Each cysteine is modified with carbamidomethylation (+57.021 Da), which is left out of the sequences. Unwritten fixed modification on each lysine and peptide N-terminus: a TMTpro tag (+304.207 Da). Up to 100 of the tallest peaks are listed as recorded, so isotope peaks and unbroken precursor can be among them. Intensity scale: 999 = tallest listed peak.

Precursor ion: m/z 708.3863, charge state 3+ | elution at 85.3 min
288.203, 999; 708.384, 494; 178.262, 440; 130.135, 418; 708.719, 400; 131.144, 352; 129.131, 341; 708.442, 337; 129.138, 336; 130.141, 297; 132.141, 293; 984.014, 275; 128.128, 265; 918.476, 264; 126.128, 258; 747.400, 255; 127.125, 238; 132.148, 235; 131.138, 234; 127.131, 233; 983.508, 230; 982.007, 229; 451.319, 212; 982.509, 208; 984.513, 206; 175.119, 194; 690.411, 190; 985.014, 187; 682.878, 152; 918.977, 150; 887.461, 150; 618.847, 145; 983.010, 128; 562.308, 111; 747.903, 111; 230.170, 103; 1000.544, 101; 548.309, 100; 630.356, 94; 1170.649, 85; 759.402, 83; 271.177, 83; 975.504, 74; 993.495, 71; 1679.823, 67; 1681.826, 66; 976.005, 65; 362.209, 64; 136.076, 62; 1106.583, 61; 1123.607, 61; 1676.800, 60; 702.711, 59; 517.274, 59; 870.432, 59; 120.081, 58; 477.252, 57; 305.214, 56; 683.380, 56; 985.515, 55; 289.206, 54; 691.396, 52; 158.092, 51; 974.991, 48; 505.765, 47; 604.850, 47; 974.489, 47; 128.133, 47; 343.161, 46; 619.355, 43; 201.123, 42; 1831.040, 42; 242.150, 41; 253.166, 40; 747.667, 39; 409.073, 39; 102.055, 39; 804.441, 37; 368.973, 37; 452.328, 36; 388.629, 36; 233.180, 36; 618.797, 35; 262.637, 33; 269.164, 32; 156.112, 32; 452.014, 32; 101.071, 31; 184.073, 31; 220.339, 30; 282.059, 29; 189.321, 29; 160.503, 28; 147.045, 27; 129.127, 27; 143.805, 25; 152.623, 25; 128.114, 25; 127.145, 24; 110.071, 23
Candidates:
  FRDTEGLIQEINDLR (confidence 99%)
Elemental formula: C86[13C]7H152N24[15N]2O30 | Monoisotopic mass: 2122.1343 Da | Explained intensity: 70% | Protein: Liprin-beta-1 (Ppfibp1, Q8C8U0) | Position in protein: 197-211 | Residues the ladder does not order: F1-D3, T4-E5, N12-D13
Peak annotations:
- 288.203: y2
- 708.384: p+++
- 130.135: tag reporter
- 708.719: p+++ isotope
- 131.144: tag reporter
- 129.131: tag reporter
- 129.138: tag reporter
- 130.141: tag reporter
- 132.141: tag reporter
- 128.128: tag reporter
- 918.476: b13++
- 126.128: tag reporter
- 747.400: b10++
- 127.125: tag reporter
- 132.148: tag reporter
- 131.138: tag reporter
- 127.131: tag reporter
- 983.508: y8-NH3
- 984.513: y8-NH3 isotope
- 175.119: y1
- 682.878: b9++
- 918.977: b13++ isotope
- 887.461: y7
- 618.847: b8++
- 562.308: b7++
- 747.903: b10++ isotope
- 1000.544: y8
- 548.309: y9-H2O++
- 630.356: y5
- 1170.649: y10
- 759.402: y6
- 271.177: y2-NH3
- 993.495: b6-NH3
- 362.209: b3++
- 1106.583: b7-NH3
- 1123.607: b7
- 702.711: p-NH3+++
- 517.274: y4
- 870.432: y7-NH3
- 120.081: F immonium
- 477.252: b5++
- 305.214: tag ion
- 683.380: b9++ isotope
- 985.515: y8-NH3 2nd isotope
- 289.206: y2 isotope
- 158.092: y1-NH3
- 505.765: b6++
- 128.133: tag reporter
- 343.161: int IND
- 242.150: int IQ
- 102.055: E immonium
- 101.071: Q immonium
- 129.127: tag reporter

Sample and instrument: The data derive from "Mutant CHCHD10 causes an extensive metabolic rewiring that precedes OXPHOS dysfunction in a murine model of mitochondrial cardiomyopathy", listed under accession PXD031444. The specimen is from Mus musculus. Sample details: material: heart. Proteins were digested with trypsin. MS2 spectra: HCD, acquired on Orbitrap Fusion Lumos.